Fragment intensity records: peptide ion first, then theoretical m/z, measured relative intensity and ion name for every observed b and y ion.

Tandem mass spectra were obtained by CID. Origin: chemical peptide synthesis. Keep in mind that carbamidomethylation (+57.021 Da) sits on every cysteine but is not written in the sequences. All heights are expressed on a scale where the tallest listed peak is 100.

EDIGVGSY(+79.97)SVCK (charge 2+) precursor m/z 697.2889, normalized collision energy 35
245.077[2] b2;
307.143[3] y2;
358.161[2] b3;
406.212[1] y3;
412.156[1] y6++;
415.182[2] b4;
440.667[1] y7++;
490.201[2] y8++;
493.244[6] y4;
514.251[19] b5;
518.712[12] y9++;
571.272[2] b6;
575.254[19] y10++;
658.304[6] b7;
736.274[7] y5;
823.306[10] y6;
880.327[100] y7;
901.334[2] b8;
979.395[7] y8;
1036.417[19] y9;
1087.434[1] b10;
1149.501[1] y10;
1247.465[3] b11

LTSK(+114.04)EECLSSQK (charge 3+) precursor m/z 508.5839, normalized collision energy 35
215.139[9] b2;
225.121[1] y4++;
275.171[1] y2;
362.203[9] y3;
401.701[3] b6++;
426.200[5] y7++;
449.235[26] y4;
481.716[17] b7++;
490.721[28] y8++;
538.258[7] b8++;
544.309[2] b4;
562.320[13] y5;
581.774[3] b9++;
611.790[5] y9++;
625.290[6] b10++;
655.306[100] y10++;
673.352[9] b5;
689.319[5] b11++;
705.830[22] y11++;
722.350[7] y6;
802.394[3] b6;
851.393[1] y7;
962.425[1] b7

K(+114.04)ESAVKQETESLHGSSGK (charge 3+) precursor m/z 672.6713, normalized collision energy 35
204.134[2] y2;
218.114[2] y5++;
230.114[1] b3++;
286.643[5] y6++;
291.166[6] y3;
315.166[11] b5++;
343.185[6] y7++;
372.188[23] b2;
378.198[8] y4;
379.214[3] b6++;
386.701[14] y8++;
435.220[38] y5;
443.243[8] b7++;
451.222[2] y9++;
459.220[6] b3;
501.746[11] y10++;
507.764[13] b8++;
530.257[13] b4;
558.288[12] b9++;
566.267[27] y11++;
572.279[68] y6;
622.810[26] b10++;
629.325[52] b5;
630.297[26] y12++;
666.326[19] b11++;
685.363[21] y7;
694.344[26] y13++;
722.868[16] b12++;
743.878[19] y14++;
757.420[13] b6;
772.395[41] y8;
779.397[23] y15++;
791.397[37] b13++;
819.908[15] b14++;
822.913[100] y16++;
863.424[7] b15++;
885.479[4] b7;
887.434[29] y17++;
901.437[30] y9;
906.940[9] b16++;
935.451[19] b17++;
1002.485[30] y10;
1014.521[10] b8;
1115.569[2] b9;
1131.528[10] y11;
1244.612[5] b10;
1259.586[4] y12;
1444.728[4] b12

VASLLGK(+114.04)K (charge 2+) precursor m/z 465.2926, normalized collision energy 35
147.113[2] y1;
171.113[17] b2;
258.145[10] b3;
371.229[41] b4;
380.240[29] y6++;
389.251[8] y2;
415.758[15] y7++;
446.272[100] y3;
484.313[19] b5;
541.334[3] b6;
559.356[66] y4;
672.440[15] y5;
759.472[74] y6;
783.472[8] b7;
830.509[7] y7

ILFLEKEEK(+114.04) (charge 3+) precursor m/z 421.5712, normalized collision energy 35
227.175[24] b2;
261.156[7] y1;
374.244[5] b3;
388.693[3] y5++;
390.198[2] y2;
445.235[13] y6++;
487.328[2] b4;
501.779[1] b8++;
518.769[100] y7++;
519.241[60] y3;
575.311[23] y8++;
647.336[2] y4;
776.378[8] y5

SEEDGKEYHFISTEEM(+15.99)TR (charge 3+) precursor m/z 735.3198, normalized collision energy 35
217.082[8] b2;
276.167[2] y2;
346.124[4] b3;
391.671[1] y6++;
423.202[5] y3;
461.151[6] b4;
491.729[1] y8++;
518.173[4] b5;
538.220[62] b9++;
552.245[18] y4;
565.263[4] y9++;
611.754[60] b10++;
633.793[11] y10++;
646.268[8] b6;
668.296[43] b11++;
681.287[22] y5;
711.812[27] b12++;
715.324[33] y11++;
762.336[8] b13++;
775.310[21] b7;
779.846[7] y12++;
782.335[28] y6;
826.857[18] b14++;
843.893[6] y13++;
869.367[100] y7;
872.404[25] y14++;
891.379[7] b15++;
929.917[27] y15++;
938.374[9] b8;
964.896[4] b16++;
982.451[53] y8;
994.439[35] y16++;
1015.420[3] b17++;
1058.960[2] y17++;
1075.433[14] b9;
1129.519[22] y9;
1222.501[2] b10;
1266.578[2] y10

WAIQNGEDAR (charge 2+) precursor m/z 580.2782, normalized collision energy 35
175.119[5] y1;
246.156[42] y2;
258.124[66] b2;
361.183[16] y3;
371.208[26] b3;
395.178[2] y7++;
451.720[34] y8++;
487.239[3] y9++;
490.226[10] y4;
499.266[21] b4;
547.247[39] y5;
613.309[6] b5;
661.290[69] y6;
670.331[3] b6;
789.349[97] y7;
799.373[5] b7;
902.433[100] y8;
914.400[55] b8;
973.470[19] y9;
985.437[5] b9

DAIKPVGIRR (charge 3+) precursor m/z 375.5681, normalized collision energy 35
175.119[6] y1;
187.071[7] b2;
300.155[3] b3;
331.220[2] y2;
341.200[8] b7++;
349.227[90] y6++;
413.275[100] y7++;
469.817[80] y8++;
475.793[4] b9++;
501.326[2] y4;
505.335[2] y9++;
697.447[2] y6

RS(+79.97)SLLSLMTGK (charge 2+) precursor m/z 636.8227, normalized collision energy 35
204.134[19] y2;
305.182[100] y3;
319.157[1] b5++;
324.107[44] b2;
362.673[3] b6++;
375.215[10] y7++;
411.139[7] b3;
419.215[10] b7++;
431.757[7] y8++;
436.222[83] y4;
475.273[7] y9++;
484.735[3] b8++;
524.223[36] b4;
535.259[7] b9++;
549.307[36] y5;
558.772[11] y10++;
563.770[12] b10++;
636.339[4] y6;
724.339[5] b6;
749.423[40] y7;
837.423[25] b7;
862.507[14] y8;
949.539[63] y9;
968.464[65] b8;
1069.511[7] b9;
1116.537[12] y10;
1126.533[26] b10

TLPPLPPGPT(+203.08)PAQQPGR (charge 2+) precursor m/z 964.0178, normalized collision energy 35
329.193[1] y3;
522.329[3] b5;
703.357[24] y12++;
856.952[100] y15++;
1308.654[2] y11;
1405.707[9] y12

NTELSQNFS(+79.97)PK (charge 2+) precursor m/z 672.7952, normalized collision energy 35
216.098[25] b2;
244.166[9] y2;
345.140[25] b3;
400.671[2] y6++;
411.164[31] y3;
444.187[9] y7++;
458.225[30] b4;
500.729[6] y8++;
545.257[12] b5;
558.232[15] y4;
565.250[7] y9++;
615.774[28] y10++;
787.358[4] b7;
800.334[9] y6;
887.366[100] y7;
934.427[16] b8;
1000.450[61] y8;
1101.425[1] b9;
1129.493[26] y9;
1198.478[2] b10

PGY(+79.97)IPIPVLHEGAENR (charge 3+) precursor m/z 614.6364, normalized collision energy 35
289.162[15] y2;
398.111[19] b3;
406.686[31] y7++;
418.204[2] y3;
463.228[18] y8++;
489.242[3] y4;
511.195[40] b4;
512.762[2] y9++;
546.263[42] y5;
561.289[100] y10++;
584.302[19] b10++;
608.248[7] b5;
648.823[26] b11++;
666.357[28] y12++;
675.306[37] y6;
677.334[4] b12++;
712.852[1] b13++;
721.332[66] b6;
722.899[5] y13++;
777.374[14] b14++;
812.365[38] y7;
834.395[4] b15++;
844.414[8] y14++;
872.925[18] y15++;
917.453[17] b8;
925.449[12] y8;
1024.517[3] y9;
1030.537[17] b9;
1121.570[12] y10

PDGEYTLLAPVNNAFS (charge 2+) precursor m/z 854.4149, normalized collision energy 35
562.214[1] b5;
663.262[2] b6;
748.362[96] y7;
776.346[6] b7;
819.400[32] y8;
889.430[32] b8;
932.484[7] y9;
960.467[100] b9;
1045.568[2] y10;
1146.615[1] y11;
1156.589[1] b11